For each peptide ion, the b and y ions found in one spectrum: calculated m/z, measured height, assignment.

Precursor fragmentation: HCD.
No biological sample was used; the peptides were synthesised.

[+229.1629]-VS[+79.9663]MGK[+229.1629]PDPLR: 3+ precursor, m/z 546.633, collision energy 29
175.119   160 "y(1)" / 288.203   10 "y(2)" / 329.239   30 "b(1)" / 385.256   999 "y(3)" / 477.800   20 "y(6)^2" / 496.237   30 "b(2)" / 506.311   40 "y(7)^2" / 521.282   160 "b(5)^2" /
571.831   130 "y(8)^2" / 597.336   70 "y(5)" / 627.322   929 "b(7)^2" / 732.390   50 "b(9)^2"

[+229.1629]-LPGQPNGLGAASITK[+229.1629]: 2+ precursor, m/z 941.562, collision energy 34
343.254   999 "b(1)" / 376.276   230 "y(1)" / 440.307   30 "b(2)" / 477.323   290 "y(2)" / 497.328   90 "b(3)" / 590.407   90 "y(3)" / 625.387   400 "b(4)" / 629.372   140 "y(11)^2" /
677.440   210 "y(4)" / 748.477   170 "y(5)" / 770.438   310 "y(14)^2" / 819.514   80 "y(6)" / 836.483   40 "b(6)" / 876.535   290 "y(7)" / 893.504   40 "b(7)" / 989.619   40 "y(8)" /
1006.588   30 "b(8)" / 1046.641   90 "y(9)" / 1063.610   30 "b(9)" / 1134.647   20 "b(10)" / 1160.684   30 "y(10)" / 1205.684   20 "b(11)" / 1257.736   240 "y(11)" / 1292.716   10 "b(12)" /
1442.816   10 "y(13)" / 1539.869   90 "y(14)"

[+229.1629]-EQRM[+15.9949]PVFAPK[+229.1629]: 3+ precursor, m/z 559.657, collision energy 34
237.168   230 "y(2)^2" / 272.686   40 "y(3)^2" / 322.190   380 "b(3)^2" / 359.213   210 "b(1)" / 376.276   170 "y(1)" / 395.708   240 "b(4)^2" / 444.281   20 "y(6)^2" / 473.328   999 "y(2)" /
487.271   60 "b(2)" / 493.768   100 "b(6)^2" / 544.366   330 "y(3)" / 567.302   100 "b(7)^2" / 602.821   90 "b(8)^2" / 643.372   50 "b(3)" / 659.879   110 "y(9)^2" / 691.434   320 "y(4)" /
790.502   20 "y(5)" / 887.555   140 "y(6)"

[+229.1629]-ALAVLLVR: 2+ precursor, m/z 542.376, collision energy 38
175.119   909 "y(1)" / 274.187   60 "y(2)" / 301.207   330 "b(1)" / 387.271   50 "y(3)" / 414.291   180 "b(2)" / 485.328   430 "b(3)" / 500.355   70 "y(4)" / 584.397   939 "b(4)" /
599.424   80 "y(5)" / 670.461   210 "y(6)" / 697.481   999 "b(5)" / 783.545   250 "y(7)" / 810.565   470 "b(6)" / 909.633   120 "b(7)"